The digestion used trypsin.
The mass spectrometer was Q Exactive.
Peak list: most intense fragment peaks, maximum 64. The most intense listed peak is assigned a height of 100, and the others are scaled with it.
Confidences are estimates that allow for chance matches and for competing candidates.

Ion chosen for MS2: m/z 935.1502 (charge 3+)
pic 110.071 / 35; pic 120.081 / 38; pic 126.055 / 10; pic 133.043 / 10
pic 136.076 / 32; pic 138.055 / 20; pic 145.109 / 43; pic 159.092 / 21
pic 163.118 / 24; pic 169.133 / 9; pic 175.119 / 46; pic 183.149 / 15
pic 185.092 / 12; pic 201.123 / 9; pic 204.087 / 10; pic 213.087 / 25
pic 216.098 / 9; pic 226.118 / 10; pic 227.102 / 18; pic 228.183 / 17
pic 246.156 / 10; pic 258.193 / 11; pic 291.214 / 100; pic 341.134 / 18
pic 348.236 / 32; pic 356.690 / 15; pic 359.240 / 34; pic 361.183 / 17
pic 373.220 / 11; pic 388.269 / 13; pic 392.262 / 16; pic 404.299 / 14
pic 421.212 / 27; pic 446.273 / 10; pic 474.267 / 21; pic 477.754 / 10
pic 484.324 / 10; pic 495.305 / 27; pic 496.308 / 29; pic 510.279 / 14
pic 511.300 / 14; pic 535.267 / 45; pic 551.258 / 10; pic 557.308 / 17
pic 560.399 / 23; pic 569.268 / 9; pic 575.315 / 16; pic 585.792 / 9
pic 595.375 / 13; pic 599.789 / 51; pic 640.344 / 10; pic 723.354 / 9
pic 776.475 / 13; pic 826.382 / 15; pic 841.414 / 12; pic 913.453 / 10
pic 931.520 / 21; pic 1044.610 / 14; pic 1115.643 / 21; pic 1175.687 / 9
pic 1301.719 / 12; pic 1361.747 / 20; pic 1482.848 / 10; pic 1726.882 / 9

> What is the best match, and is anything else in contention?
(+144.10)-SEITHELDEMIGETNALTDIK(+144.10)R 0.99

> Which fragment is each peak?
175.119  y1
560.399  y3
776.475  y5
1175.687  y9
1361.747  y11
361.183  b2
474.267  b3
575.315  b4
356.690  b5 2+
841.414  b6
421.212  b6 2+
477.754  b7 2+
535.267  b8 2+
599.789  b9 2+
557.308  b4-H2O
446.273  a3
110.071  imm. H
145.109  intact tag

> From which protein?
Tektin-3 (Tekt3, Q6X6Z7), residues 158 to 179.